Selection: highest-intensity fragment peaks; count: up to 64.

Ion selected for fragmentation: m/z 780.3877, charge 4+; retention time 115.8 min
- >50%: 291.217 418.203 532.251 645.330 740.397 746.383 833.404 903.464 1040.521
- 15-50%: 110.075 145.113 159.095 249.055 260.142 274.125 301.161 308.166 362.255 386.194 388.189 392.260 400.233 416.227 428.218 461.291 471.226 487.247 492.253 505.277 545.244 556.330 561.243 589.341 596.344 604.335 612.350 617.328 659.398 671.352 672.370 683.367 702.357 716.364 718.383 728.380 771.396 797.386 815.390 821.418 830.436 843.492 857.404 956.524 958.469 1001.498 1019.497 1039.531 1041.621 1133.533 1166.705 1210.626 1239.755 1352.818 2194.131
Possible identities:
1) (+144.10)-GTDNLTSWNVGVQGGMM(+15.99)GIHYGAGYTK(+144.10) (prob. 45%)
2) (+144.10)-GTDNLTSWNVGVQGGM(+15.99)MGIHYGAGYTK(+144.10) (prob. 45%)
Precursor neutral mass: 3117.522 Da
Labelled peaks, assuming the first: 291.217 = y1; 392.260 = y2; 612.350 = y4; 740.397 = y6; 903.464 = y7; 1040.521 = y8; 1210.626 = y10; 418.203 = b3; 532.251 = b4; 645.330 = b5; 746.383 = b6; 833.404 = b7; 1019.497 = b8; 1133.533 = b9; 857.404 = y15-NH3²⁺; 728.380 = b6-H2O; 815.390 = b7-H2O; 1001.498 = b8-H2O; 718.383 = a6

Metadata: Sample organism: Acidithiobacillus ferrooxidans ATCC 53993. Conditions of this sample: strain: ATCC 53993; material: cells; itraq mix: control (114), adapted to 100 mM CdSO4 (115), 60 min shock in 75 mM CdSO4 (116). enzyme=trypsin. The measurements were made on TripleTOF 5600.